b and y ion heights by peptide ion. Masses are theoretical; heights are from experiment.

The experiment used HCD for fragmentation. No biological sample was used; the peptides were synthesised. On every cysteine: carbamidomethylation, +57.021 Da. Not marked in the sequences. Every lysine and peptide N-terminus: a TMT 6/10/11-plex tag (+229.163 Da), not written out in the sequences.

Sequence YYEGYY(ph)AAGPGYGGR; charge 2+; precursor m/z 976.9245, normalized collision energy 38
> 393.234, Intensität 100 = b1
> 556.297, Intensität 35 = b2
> 685.339, Intensität 35 = b3
> 606.299, Intensität 31 = y6
> 175.119, Intensität 30 = y1
> 663.321, Intensität 27 = y7
> 289.162, Intensität 22 = y3
> 905.424, Intensität 21 = b5
> 742.361, Intensität 18 = b4
> 1268.510, Intensität 17 = y12
> 452.225, Intensität 14 = y4
> 734.358, Intensität 13 = y8
> 232.140, Intensität 12 = y2
> 805.395, Intensität 10 = y9
> 1148.454, Intensität 10 = b6
> 1219.491, Intensität 9 = b7
> 1347.550, Intensität 9 = b9
> 1290.528, Intensität 8 = b8
> 1560.615, Intensität 7 = y14
> 509.247, Intensität 6 = y5
> 1211.488, Intensität 4 = y11
> 1048.425, Intensität 3 = y10
> 1397.552, Intensität 2 = y13
> 1778.730, Intensität 2 = b14
> 1501.624, Intensität 1 = b11

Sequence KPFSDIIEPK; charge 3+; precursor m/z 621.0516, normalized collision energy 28
> 517.308, Intensität 100 = b5 2+
> 694.913, Intensität 83 = b8 2+
> 473.328, Intensität 67 = y2
> 573.850, Intensität 50 = b6 2+
> 630.392, Intensität 50 = b7 2+
> 602.371, Intensität 17 = y3
> 715.455, Intensität 17 = y4
> 828.539, Intensität 17 = y5

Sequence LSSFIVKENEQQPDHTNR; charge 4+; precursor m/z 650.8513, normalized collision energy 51
> 517.318, Intensität 100 = b3
> 664.387, Intensität 79 = b4
> 527.268, Intensität 73 = y4
> 430.286, Intensität 41 = b2
> 343.254, Intensität 37 = b1
> 175.119, Intensität 28 = y1
> 777.471, Intensität 27 = b5
> 390.210, Intensität 22 = y3
> 739.348, Intensität 16 = y6
> 289.162, Intensität 11 = y2
> 642.295, Intensität 10 = y5
> 617.402, Intensität 9 = b7 2+
> 876.539, Intensität 8 = b6
> 264.138, Intensität 4 = y4 2+
> 370.178, Intensität 4 = y6 2+
> 681.924, Intensität 4 = b8 2+
> 738.945, Intensität 2 = b9 2+
> 321.651, Intensität 1 = y5 2+
> 803.466, Intensität 1 = b10 2+

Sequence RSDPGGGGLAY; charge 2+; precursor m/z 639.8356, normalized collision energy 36
> 588.330, Intensität 100 = b3
> 457.238, Intensität 48 = b8 2+
> 913.469, Intensität 45 = b8
> 513.780, Intensität 38 = b9 2+
> 182.081, Intensität 28 = y1
> 691.341, Intensität 21 = y8
> 549.299, Intensität 19 = b10 2+
> 253.118, Intensität 15 = y2
> 1026.553, Intensität 13 = b9
> 386.271, Intensität 6 = b1
> 428.727, Intensität 6 = b7 2+
> 1097.590, Intensität 6 = b10
> 856.447, Intensität 4 = b7
> 400.217, Intensität 2 = b6 2+
> 473.303, Intensität 2 = b2
> 742.405, Intensität 2 = b5
> 799.426, Intensität 2 = b6
> 371.706, Intensität 1 = b5 2+

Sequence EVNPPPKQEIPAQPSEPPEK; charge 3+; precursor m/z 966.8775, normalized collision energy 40
> 699.424, Intensität 100 = y4
> 572.324, Intensität 55 = b3
> 359.213, Intensität 41 = b1
> 739.424, Intensität 33 = b9 2+
> 602.371, Intensität 25 = y3
> 1012.551, Intensität 24 = y7
> 458.281, Intensität 23 = b2
> 376.276, Intensität 21 = y1
> 669.377, Intensität 11 = b4
> 795.966, Intensität 9 = b10 2+
> 674.903, Intensität 8 = b8 2+
> 350.216, Intensität 7 = y4 2+
> 1308.700, Intensität 7 = y10
> 505.318, Intensität 5 = y2
> 610.874, Intensität 5 = b7 2+
> 828.466, Intensität 4 = y5
> 915.498, Intensität 4 = y6
> 880.011, Intensität 3 = b12 2+
> 944.041, Intensität 3 = b13 2+
> 301.689, Intensität 2 = y3 2+
> 766.430, Intensität 2 = b5
> 1115.628, Intensität 2 = y16 2+
> 1477.842, Intensität 2 = b9
> 844.493, Intensität 1 = b11 2+
> 1140.610, Intensität 1 = y8
> 1164.154, Intensität 1 = y17 2+

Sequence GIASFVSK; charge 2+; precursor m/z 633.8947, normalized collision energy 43
> 287.192, Intensität 100 = b1
> 400.276, Intensität 70 = b2
> 463.308, Intensität 69 = y2
> 558.345, Intensität 63 = b4
> 471.313, Intensität 51 = b3
> 705.413, Intensität 42 = b5
> 376.276, Intensität 41 = y1
> 562.376, Intensität 26 = y3
> 804.482, Intensität 19 = b6
> 796.477, Intensität 17 = y5
> 867.514, Intensität 16 = y6
> 709.445, Intensität 14 = y4
> 891.514, Intensität 7 = b7
> 980.598, Intensität 3 = y7

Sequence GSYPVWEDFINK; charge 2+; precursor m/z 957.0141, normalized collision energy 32
> 537.287, Intensität 100 = b3
> 490.319, Intensität 76 = y2
> 1376.741, Intensität 75 = y9
> 750.471, Intensität 65 = y4
> 1163.557, Intensität 59 = b8
> 733.408, Intensität 48 = b5
> 1180.620, Intensität 43 = y7
> 374.224, Intensität 39 = b2
> 376.276, Intensität 38 = y1
> 865.498, Intensität 28 = y5
> 994.541, Intensität 28 = y6
> 919.488, Intensität 20 = b6
> 1048.530, Intensität 20 = b7
> 1310.625, Intensität 19 = b9
> 603.403, Intensität 16 = y3
> 1423.710, Intensität 15 = b10
> 287.192, Intensität 12 = b1
> 1537.752, Intensität 12 = b11
> 1539.804, Intensität 9 = y10
> 634.340, Intensität 8 = b4
> 1279.688, Intensität 8 = y8
> 688.874, Intensität 6 = y9 2+
> 1626.837, Intensität 5 = y11
> 770.406, Intensität 4 = y10 2+
> 590.814, Intensität 1 = y7 2+

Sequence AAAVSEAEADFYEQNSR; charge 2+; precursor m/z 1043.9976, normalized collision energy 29
> 943.427, Intensität 100 = y7
> 1144.568, Intensität 82 = b10
> 542.350, Intensität 81 = b4
> 1545.645, Intensität 67 = y13
> 443.282, Intensität 64 = b3
> 1329.571, Intensität 45 = y11
> 958.504, Intensität 43 = b8
> 758.425, Intensität 39 = b6
> 1129.491, Intensität 36 = y9
> 372.244, Intensität 35 = b2
> 301.207, Intensität 34 = b1
> 504.252, Intensität 27 = y4
> 629.382, Intensität 26 = b5
> 1715.751, Intensität 26 = y15
> 1644.714, Intensität 23 = y14
> 829.462, Intensität 22 = b7
> 1058.454, Intensität 22 = y8
> 1029.541, Intensität 21 = b9
> 1258.533, Intensität 20 = y10
> 1583.743, Intensität 20 = b13
> 1786.788, Intensität 20 = y16
> 633.295, Intensität 14 = y5
> 1291.637, Intensität 13 = b11
> 175.119, Intensität 11 = y1
> 1458.613, Intensität 10 = y12
> 796.358, Intensität 6 = y6
> 1454.700, Intensität 5 = b12
> 1711.801, Intensität 5 = b14
> 1912.876, Intensität 5 = b16
> 262.151, Intensität 4 = y2
> 376.194, Intensität 4 = y3